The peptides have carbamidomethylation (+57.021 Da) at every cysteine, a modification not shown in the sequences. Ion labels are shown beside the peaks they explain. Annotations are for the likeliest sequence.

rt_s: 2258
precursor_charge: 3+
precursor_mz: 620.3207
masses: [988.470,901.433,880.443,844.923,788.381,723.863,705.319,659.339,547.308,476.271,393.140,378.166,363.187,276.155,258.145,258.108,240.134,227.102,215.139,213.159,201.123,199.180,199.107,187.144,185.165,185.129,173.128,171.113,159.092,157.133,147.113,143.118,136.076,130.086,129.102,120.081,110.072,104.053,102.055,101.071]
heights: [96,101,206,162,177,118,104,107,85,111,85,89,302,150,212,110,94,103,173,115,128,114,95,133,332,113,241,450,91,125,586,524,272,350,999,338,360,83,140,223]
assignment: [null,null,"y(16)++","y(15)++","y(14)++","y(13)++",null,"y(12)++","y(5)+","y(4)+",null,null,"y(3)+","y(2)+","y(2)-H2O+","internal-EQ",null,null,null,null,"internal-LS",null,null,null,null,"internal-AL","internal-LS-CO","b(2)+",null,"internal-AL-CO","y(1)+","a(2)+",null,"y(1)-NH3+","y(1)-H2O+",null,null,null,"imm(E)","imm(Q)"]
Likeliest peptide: VALEESRAQAEQALSEK (confidence 0.99)
PTMs: none
Formula: C77H131N23O30
Calculated monoisotopic mass: 1857.9432 Da
Precursor mass error: -1.6 ppm
Matched intensity: 67%
Bond coverage: 10 of 16
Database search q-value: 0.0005
Protein's organism: Mus musculus
Order not fixed by the main ion series: S6-Q12

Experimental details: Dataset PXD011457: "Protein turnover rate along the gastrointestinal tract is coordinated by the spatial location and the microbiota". Sample: Mus musculus. The sample: fraction: SAX fraction pH 3. Proteolysis: trypsin. Fragmentation type: HCD.